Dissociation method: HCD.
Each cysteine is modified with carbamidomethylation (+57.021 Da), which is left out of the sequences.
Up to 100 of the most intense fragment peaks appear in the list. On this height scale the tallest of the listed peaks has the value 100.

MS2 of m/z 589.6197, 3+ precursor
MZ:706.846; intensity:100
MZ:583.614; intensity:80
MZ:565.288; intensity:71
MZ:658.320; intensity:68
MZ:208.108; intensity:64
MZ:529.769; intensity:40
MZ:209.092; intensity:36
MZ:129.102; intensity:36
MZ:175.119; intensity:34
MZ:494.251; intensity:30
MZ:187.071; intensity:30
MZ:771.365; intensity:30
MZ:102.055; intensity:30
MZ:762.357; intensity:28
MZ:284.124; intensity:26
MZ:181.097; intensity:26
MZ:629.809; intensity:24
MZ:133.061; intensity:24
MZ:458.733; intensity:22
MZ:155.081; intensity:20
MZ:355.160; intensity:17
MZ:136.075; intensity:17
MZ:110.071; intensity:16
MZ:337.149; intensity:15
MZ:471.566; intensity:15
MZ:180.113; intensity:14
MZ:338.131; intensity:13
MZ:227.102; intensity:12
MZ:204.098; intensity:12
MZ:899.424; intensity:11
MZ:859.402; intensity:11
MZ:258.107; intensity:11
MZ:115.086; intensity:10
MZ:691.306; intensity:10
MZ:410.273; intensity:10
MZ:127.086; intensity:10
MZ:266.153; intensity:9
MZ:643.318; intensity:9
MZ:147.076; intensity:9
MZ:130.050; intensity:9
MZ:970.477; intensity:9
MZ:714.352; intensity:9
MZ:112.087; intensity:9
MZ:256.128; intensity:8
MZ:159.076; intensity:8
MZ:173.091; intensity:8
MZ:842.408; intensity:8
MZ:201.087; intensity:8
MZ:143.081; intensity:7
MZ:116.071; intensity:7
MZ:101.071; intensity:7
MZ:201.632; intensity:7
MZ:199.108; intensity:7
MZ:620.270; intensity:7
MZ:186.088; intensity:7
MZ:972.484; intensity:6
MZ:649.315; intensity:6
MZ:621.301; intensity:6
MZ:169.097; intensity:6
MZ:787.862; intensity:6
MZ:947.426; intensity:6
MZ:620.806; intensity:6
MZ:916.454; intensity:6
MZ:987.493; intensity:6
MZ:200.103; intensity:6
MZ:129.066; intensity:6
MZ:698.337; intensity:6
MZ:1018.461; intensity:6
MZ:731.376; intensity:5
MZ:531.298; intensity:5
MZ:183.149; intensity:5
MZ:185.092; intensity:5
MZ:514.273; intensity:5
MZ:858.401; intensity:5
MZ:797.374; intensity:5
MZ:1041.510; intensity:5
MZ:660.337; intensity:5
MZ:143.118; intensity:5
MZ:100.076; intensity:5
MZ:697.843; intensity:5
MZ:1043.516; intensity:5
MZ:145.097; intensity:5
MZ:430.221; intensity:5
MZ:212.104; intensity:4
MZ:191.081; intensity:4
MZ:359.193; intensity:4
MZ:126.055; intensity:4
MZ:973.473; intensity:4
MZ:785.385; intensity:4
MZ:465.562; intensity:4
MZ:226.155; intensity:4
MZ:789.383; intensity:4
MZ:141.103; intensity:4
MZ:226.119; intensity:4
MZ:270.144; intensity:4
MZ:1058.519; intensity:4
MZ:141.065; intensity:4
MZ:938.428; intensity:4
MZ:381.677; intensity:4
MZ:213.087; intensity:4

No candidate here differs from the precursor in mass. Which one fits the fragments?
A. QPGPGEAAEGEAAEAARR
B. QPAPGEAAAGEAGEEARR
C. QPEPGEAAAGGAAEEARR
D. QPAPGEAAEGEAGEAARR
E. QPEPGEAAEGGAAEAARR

QPEPGEAAAGGAAEEARR, choice C.

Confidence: 0.99
Annotation: 175.12 (y1 +R), 201.63 (y3++ +AR), 531.30 (y4 +E), 266.15 (y4++), 660.34 (y5 +E), 731.38 (y6 +A), 430.22 (y8++ +GA), 916.45 (y9 +G), 458.73 (y9++), 987.49 (y10 +A), 494.25 (y10++), 529.77 (y11++ +A), 565.29 (y12++ +A), 629.81 (y13++ +E), 658.32 (y14++ +G), 706.85 (y15++ +P), 471.57 (y15+++), 771.37 (y16++ +E), 226.12 (b2 +QP), 355.16 (b3 +E), 514.27 (y4-NH3), 643.32 (y5-NH3), 714.35 (y6-NH3), 785.39 (y7-NH3), 842.41 (y8-NH3), 899.42 (y9-NH3), 970.48 (y10-NH3), 1041.51 (y11-NH3), 620.81 (y13-H2O++), 621.30 (y13-NH3++), 649.32 (y14-H2O++), 697.84 (y15-H2O++), 698.34 (y15-NH3++), 762.36 (y16-H2O++), 208.11 (b2-H2O), 209.09 (b2-NH3), 337.15 (b3-H2O), 338.13 (b3-NH3), 620.27 (b6-H2O), 691.31 (b7-H2O), 947.43 (b11-H2O), 1018.46 (b12-H2O), 787.86 (b17-H2O++), 101.07 (a1), 583.61 (p-H2O+++), 115.09 (internal AA-CO), 127.09 (internal PG-CO), 129.07 (internal AG), 143.08 (internal AA), 155.08 (internal PG), 159.08 (internal GE-CO), 173.09 (internal EA-CO), 186.09 (internal AGG), 187.07 (internal GE), 199.11 (internal PE-CO), 200.10 (internal AAG), 201.09 (internal EA), 227.10 (internal PE), 258.11 (internal GEA), 284.12 (internal EPG), 102.06 (immonium E), 112.09 (immonium R-NH3)